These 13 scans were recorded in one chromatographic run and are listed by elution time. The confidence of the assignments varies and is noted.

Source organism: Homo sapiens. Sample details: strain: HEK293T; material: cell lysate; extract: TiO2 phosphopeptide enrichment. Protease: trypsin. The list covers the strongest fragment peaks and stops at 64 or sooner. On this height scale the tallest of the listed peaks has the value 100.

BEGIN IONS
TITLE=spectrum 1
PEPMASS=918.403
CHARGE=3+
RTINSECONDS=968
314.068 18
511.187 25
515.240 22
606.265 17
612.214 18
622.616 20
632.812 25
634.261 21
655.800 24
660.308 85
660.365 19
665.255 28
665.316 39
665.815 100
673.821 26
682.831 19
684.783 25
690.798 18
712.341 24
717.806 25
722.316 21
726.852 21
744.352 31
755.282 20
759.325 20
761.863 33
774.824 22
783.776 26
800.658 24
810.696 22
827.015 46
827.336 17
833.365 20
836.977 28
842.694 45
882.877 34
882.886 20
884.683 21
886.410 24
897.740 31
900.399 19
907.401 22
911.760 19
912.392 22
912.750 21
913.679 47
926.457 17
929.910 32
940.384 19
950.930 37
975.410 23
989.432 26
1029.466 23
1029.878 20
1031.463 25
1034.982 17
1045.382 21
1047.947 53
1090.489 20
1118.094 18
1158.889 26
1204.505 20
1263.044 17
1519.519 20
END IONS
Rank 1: RKSEDGT(ph)PAEDGTPAATGGSQPPSM(ox)GR - very low, 30%; alternatively RKS(ph)EDGTPAEDGTPAATGGSQPPSM(ox)GR - very low, 15%; alternatively RKSEDGTPAEDGT(ph)PAATGGSQPPSM(ox)GR - very low, 10%
The peaks do not settle the modification site.
Peak assignments, assuming the first: 660.308 y6+, 665.316 y14++, 744.352 y16++, 882.877 b17++, 912.392 prec-H2O+++, 989.432 y10+, 1090.489 y11+

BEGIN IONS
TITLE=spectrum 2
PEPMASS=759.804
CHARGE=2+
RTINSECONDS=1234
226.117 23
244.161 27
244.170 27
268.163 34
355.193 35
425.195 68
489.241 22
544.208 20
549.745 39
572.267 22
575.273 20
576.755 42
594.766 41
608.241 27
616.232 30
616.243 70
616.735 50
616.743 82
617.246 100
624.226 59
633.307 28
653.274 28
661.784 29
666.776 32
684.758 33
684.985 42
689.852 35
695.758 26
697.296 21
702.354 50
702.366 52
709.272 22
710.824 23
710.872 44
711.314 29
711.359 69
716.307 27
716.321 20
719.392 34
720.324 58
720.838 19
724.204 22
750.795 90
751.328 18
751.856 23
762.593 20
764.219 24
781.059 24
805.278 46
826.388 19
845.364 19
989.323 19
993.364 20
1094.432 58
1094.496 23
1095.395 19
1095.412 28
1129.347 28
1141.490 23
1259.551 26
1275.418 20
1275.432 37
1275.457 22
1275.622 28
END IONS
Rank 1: TWHHY(ph)VY(ph)QPK - high, 99%
Peak assignments: 244.170 y2+, 355.193 y3-NH3+, 425.195 b3+, 616.243 y8++, 616.743 y8++ isotope, 617.246 y8++ 2nd isotope, 697.296 y5-NH3+, 709.272 y9++, 710.824 prec-H3PO4++, 750.795 prec-H2O++, 805.278 b5+, 1094.432 y7+, 1129.347 b7-H2O+, 1275.432 b8+

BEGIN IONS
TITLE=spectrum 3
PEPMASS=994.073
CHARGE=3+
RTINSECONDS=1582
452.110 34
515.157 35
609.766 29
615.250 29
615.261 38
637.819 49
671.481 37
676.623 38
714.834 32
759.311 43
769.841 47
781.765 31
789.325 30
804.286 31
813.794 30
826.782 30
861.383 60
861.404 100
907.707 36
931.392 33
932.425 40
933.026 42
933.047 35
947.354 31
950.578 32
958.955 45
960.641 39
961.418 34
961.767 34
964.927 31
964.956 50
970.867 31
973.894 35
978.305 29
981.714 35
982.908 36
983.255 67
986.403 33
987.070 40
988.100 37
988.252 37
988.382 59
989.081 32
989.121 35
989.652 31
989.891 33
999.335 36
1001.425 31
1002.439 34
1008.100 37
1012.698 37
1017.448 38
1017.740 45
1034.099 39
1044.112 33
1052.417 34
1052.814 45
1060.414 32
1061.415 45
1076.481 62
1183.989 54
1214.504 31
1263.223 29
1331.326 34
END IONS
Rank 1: ALEEGDGSVSGS(ph)SPRS(ph)DISQPASQDGMR - very low, 10%; alternatively ALEEGDGSVSGSS(ph)PRS(ph)DISQPASQDGMR - very low, 10%; alternatively ALEEGDGSVSGS(ph)S(ph)PRSDISQPASQDGMR - very low, 10%
The peaks do not settle the modification site.
Peak assignments, assuming the first: 615.261 b6+, 759.311 b8+, 861.383 y8+, 961.418 prec-H3PO4+++, 988.382 prec-NH3+++, 989.891 y17++, 1002.439 b11+, 1060.414 b20++, 1076.481 y10+

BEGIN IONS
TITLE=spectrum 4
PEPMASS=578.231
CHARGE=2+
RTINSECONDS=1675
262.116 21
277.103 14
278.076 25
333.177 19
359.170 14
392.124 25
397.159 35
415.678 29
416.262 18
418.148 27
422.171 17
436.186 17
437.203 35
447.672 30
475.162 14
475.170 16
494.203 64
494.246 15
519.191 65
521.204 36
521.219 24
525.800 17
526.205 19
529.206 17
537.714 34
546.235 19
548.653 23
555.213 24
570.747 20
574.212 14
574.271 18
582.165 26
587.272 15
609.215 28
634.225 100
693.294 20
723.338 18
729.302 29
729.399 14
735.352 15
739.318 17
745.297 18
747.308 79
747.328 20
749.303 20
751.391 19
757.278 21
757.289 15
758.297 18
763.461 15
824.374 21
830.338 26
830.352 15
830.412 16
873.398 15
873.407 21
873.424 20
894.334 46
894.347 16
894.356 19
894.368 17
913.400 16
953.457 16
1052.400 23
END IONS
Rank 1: NFM(ox)IDTY(ph)R - high, 99%
Peak assignments: 262.116 b2+, 392.124 b3-NH3+, 418.148 y2+, 447.672 y6++, 519.191 y3+, 521.204 y7++, 634.225 y4+, 729.302 y5-H2O+, 747.308 y5+, 830.338 y6-CH4SO+, 894.347 y6+

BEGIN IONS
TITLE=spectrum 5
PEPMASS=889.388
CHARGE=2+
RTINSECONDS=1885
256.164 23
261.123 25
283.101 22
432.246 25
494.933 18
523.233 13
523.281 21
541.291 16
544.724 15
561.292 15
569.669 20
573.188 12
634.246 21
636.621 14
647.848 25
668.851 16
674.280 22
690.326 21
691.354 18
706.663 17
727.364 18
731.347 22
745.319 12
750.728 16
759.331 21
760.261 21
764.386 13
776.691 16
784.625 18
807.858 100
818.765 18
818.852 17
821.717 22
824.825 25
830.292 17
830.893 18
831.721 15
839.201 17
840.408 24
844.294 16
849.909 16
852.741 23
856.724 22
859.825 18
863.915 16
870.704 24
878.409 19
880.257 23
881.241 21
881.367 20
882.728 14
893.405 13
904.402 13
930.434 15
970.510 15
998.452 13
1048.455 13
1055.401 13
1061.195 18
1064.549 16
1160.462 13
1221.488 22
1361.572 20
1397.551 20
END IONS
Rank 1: YPGVSNY(ph)QVEEDIGK - fairly high, 85%; alternatively YPGVS(ph)NYQVEEDIGK - very low, 5%
The peaks do not settle the modification site.
Peak assignments, assuming the first: 261.123 b2+, 432.246 y4+, 561.292 y5+, 690.326 y6+, 759.331 y13++, 807.858 y14++, 840.408 prec-H3PO4++, 844.294 b7-NH3+, 1361.572 y11+

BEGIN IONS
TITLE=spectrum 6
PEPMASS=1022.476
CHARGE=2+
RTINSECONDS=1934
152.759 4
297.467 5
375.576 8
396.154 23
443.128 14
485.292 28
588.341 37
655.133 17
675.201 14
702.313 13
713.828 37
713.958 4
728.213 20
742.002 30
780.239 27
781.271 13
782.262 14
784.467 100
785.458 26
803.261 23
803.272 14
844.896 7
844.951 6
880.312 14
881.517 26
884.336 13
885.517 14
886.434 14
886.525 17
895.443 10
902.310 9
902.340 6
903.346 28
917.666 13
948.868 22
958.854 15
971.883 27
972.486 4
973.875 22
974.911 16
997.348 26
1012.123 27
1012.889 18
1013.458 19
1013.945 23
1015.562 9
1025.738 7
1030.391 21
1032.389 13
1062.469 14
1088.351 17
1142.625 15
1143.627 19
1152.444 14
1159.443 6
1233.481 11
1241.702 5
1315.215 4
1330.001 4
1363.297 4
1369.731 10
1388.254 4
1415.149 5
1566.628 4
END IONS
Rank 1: DGTSAY(ph)QVQETPVSQVVR - fairly high, 85%
Peak assignments: 588.341 y5+, 675.201 b6+, 784.467 y7+, 803.261 b7+, 884.336 b8-H2O+, 885.517 y8+, 902.340 b8+, 1013.458 prec-H2O++, 1013.945 prec-NH3++, 1030.391 b9+, 1142.625 y10+, 1143.627 y10+ isotope, 1159.443 b10+, 1241.702 y11+, 1369.731 y12+

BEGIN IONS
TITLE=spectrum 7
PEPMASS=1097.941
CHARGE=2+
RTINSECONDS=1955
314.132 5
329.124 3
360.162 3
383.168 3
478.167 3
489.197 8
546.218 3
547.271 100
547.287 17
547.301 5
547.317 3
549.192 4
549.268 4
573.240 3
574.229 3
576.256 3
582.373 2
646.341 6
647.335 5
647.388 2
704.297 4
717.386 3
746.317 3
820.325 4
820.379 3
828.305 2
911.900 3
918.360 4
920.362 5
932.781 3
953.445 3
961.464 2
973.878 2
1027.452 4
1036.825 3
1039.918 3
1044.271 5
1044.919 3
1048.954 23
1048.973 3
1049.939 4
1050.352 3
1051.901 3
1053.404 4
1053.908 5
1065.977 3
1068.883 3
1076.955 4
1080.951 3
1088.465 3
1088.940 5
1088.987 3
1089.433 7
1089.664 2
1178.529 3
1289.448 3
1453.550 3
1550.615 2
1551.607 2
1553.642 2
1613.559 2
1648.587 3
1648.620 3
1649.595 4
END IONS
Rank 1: MDIETNDTFS(ph)DEAVPESSK - medium, 70%; alternatively MDIETNDT(ph)FSDEAVPESSK - very low, 15%
The peaks do not settle the modification site.
Peak assignments, assuming the first: 360.162 b3+, 489.197 b4+, 547.271 y5+, 646.341 y6+, 704.297 b6+, 717.386 y7+, 918.360 y16++, 920.362 b8+, 961.464 y9+, 1048.954 prec-H3PO4++, 1088.940 prec-H2O++, 1089.433 prec-NH3++, 1550.615 b14-H3PO4+, 1551.607 b14-H3PO4+ isotope, 1648.620 b14+

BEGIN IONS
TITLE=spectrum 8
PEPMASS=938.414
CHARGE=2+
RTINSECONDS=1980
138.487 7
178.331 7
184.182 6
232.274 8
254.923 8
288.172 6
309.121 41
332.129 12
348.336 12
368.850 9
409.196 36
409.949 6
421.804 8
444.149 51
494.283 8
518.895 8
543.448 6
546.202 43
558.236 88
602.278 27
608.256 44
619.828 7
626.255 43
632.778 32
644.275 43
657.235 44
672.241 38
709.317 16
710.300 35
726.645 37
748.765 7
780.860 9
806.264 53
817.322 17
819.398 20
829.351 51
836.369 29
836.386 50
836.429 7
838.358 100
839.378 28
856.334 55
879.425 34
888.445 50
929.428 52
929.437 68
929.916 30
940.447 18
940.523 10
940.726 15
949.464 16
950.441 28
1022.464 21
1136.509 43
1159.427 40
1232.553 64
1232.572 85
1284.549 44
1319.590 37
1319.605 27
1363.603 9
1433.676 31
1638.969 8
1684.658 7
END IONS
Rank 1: VTY(ph)LSPDAIEDTESQK - high, 98%
Peak assignments: 444.149 b3+, 626.255 b5-H2O+, 644.275 b5+, 829.351 y14-H2O++, 836.369 y7+, 838.358 y14++, 856.334 b7+, 929.428 prec-H2O++, 929.916 prec-NH3++, 949.464 y8+, 1022.464 b9-H2O+, 1232.572 y11+, 1284.549 b11+, 1319.590 y12+

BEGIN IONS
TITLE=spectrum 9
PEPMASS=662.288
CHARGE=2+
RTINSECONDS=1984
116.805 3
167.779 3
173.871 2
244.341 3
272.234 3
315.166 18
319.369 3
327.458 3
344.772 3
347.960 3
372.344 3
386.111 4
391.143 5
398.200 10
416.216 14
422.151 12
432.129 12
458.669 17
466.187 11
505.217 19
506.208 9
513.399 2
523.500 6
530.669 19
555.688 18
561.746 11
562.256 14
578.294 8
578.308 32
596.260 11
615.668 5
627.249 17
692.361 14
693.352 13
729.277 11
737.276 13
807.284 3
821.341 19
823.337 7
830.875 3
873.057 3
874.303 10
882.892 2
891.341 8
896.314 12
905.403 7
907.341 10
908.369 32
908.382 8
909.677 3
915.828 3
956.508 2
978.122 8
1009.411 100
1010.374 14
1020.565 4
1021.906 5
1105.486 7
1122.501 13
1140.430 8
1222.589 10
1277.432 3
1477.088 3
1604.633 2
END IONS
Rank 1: NSITSY(ph)FGAAGR - fairly high, 90%
Peak assignments: 315.166 b3+, 398.200 b4-H2O+, 416.216 b4+, 505.217 y9++, 561.746 y10++, 578.308 y6+, 596.260 y11-H2O++, 821.341 y7+, 891.341 y8-NH3+, 908.369 y8+, 1009.411 y9+, 1105.486 y10-NH3+, 1122.501 y10+

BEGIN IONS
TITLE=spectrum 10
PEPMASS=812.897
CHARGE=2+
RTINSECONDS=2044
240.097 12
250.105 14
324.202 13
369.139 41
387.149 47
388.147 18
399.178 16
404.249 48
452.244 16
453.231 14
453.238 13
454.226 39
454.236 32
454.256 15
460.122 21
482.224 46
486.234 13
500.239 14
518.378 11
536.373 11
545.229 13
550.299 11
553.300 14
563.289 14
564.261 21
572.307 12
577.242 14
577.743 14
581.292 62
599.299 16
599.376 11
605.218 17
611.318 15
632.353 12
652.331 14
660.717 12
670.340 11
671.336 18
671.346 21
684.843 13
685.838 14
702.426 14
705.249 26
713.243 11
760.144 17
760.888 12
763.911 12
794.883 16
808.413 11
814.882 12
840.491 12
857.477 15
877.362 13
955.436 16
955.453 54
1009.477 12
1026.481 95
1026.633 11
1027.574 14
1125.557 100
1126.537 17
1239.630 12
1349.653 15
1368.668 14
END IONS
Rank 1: EQEIVASS(ph)PSLSGLK - medium, 70%; alternatively EQEIVAS(ph)SPSLSGLK - very low, 15%; alternatively EQEIVASSPS(ph)LSGLK - very low, 5%
The peaks do not settle the modification site.
Peak assignments, assuming the first: 240.097 b2-H2O+, 369.139 b3-H2O+, 387.149 b3+, 404.249 y4+, 482.224 b4-H2O+, 500.239 b4+, 563.289 y11++, 581.292 b5-H2O+, 599.299 b5+, 611.318 y12-NH3++, 652.331 b6-H2O+, 670.340 b6+, 763.911 prec-H3PO4++, 857.477 y9-H3PO4+, 955.453 y9+, 1009.477 y10-NH3+, 1026.481 y10+, 1027.574 y11-H3PO4+, 1125.557 y11+, 1349.653 y13-H2O+

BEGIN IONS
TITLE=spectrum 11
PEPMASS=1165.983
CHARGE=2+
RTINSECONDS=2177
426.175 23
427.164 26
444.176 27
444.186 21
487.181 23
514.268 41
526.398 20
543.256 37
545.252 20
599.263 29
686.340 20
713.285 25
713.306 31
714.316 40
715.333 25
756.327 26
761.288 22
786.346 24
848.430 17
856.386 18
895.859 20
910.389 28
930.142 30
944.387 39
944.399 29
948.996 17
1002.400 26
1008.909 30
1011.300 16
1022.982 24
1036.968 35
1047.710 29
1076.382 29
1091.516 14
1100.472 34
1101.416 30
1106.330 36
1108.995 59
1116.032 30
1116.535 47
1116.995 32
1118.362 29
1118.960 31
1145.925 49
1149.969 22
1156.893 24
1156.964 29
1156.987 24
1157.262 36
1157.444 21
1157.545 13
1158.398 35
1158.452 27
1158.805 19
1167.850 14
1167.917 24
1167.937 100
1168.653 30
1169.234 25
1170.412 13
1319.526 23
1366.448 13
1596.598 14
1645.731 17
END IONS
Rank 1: QWEVPDTASEC(cam)DSLNS(ph)SIGR - medium, 75%; alternatively QWEVPDTASEC(cam)DSLNSS(ph)IGR - very low, 10%; alternatively QWEVPDTASEC(cam)DS(ph)LNSSIGR - very low, 5%
The peaks do not settle the modification site.
Peak assignments, assuming the first: 426.175 b3-H2O+, 427.164 b3-NH3+, 444.186 b3+, 543.256 b4+, 599.263 y5+, 713.306 y6+, 856.386 b7+, 910.389 b8-NH3+, 944.387 y17++, 1008.909 y18++, 1116.995 prec-H3PO4++, 1156.987 prec-H2O++

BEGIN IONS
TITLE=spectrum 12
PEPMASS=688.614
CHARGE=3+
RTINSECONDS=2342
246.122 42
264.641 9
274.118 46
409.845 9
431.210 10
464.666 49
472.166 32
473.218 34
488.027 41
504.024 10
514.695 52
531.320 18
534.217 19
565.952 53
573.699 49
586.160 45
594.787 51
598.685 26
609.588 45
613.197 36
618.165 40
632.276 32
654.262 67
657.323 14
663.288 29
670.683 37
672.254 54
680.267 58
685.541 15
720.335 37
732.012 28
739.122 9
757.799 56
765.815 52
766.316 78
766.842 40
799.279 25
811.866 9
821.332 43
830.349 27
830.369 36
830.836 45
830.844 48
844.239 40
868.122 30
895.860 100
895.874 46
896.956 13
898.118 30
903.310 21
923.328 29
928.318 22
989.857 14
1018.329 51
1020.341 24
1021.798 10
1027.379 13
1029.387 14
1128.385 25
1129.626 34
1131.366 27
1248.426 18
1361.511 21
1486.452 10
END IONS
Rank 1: SWMEGLTLQDY(ph)SEHC(cam)K - fairly high, 90%
Peak assignments: 246.122 a2+, 274.118 b2+, 573.699 y8++, 672.254 y10-NH3++, 765.815 y12++, 766.316 y12++ isotope, 821.332 y13-H2O++, 830.349 y13++, 830.844 y13++ isotope, 895.860 y14++, 903.310 y6+, 1018.329 y7+, 1128.385 y8-H2O+

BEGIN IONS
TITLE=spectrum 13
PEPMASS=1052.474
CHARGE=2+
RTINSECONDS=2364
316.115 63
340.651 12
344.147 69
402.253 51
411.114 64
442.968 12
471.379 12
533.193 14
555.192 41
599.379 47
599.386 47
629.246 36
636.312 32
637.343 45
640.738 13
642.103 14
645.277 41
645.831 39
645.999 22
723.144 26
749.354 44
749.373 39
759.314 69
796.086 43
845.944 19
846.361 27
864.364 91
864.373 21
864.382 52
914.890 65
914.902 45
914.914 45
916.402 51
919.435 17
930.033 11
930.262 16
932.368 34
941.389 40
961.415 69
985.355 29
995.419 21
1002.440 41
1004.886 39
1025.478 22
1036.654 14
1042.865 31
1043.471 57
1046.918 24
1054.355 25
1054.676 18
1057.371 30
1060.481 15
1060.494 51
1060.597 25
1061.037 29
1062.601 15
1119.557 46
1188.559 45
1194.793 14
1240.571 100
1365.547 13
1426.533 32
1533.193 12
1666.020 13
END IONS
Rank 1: LYLEDDDPVQAEAY(ph)INR - fairly high, 90%
Peak assignments: 402.253 y3+, 645.277 y4+, 846.361 b7-H2O+, 864.364 b7+, 916.402 y7+, 961.415 b8+, 1043.471 prec-H2O++, 1060.481 b9+, 1188.559 b10+, 1240.571 y10+